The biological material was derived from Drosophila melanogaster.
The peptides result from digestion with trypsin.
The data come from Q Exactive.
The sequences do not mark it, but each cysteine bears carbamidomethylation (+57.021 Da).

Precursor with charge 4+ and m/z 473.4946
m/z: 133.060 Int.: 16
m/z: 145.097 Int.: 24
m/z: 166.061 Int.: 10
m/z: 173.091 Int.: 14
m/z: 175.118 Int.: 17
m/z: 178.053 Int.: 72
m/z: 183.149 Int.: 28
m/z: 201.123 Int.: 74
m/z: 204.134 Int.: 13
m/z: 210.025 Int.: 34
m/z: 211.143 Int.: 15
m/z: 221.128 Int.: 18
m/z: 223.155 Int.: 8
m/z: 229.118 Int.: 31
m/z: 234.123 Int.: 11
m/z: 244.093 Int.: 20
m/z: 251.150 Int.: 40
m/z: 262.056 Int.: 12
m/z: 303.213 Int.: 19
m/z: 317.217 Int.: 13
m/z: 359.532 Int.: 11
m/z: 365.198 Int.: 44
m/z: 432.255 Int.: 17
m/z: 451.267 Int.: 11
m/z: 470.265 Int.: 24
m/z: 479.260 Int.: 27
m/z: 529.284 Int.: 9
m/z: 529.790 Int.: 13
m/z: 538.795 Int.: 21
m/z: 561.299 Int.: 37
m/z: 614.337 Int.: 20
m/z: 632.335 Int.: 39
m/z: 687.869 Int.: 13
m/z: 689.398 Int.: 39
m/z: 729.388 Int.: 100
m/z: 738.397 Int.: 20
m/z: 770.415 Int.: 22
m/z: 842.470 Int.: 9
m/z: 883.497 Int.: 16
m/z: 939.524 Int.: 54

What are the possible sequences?
ATDQTFSEKLTNTHLGK
Certainty: 0.99
Not ruled out: none found

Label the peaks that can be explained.
729.388 -> y13-H2O++; 145.097 -> a2; 770.415 -> y7; 738.397 -> y13++; 614.337 -> y11++; 883.497 -> y8; 173.091 -> b2; 317.217 -> y3; 204.134 -> y2; 687.869 -> y12++

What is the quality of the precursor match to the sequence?
The calculated value is m/z 473.4944, and the resulting error is +0.5 ppm.

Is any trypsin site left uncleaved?
1 found, after K9.

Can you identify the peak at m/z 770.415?
m/z: 770.415 | Ion: y7 | Description: the last 7 residues (TNTHLGK), charge 1+

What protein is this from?
Myosin heavy chain, muscle (Mhc, P05661), residues 542 to 558 (not unique: other genes encoding it, 2).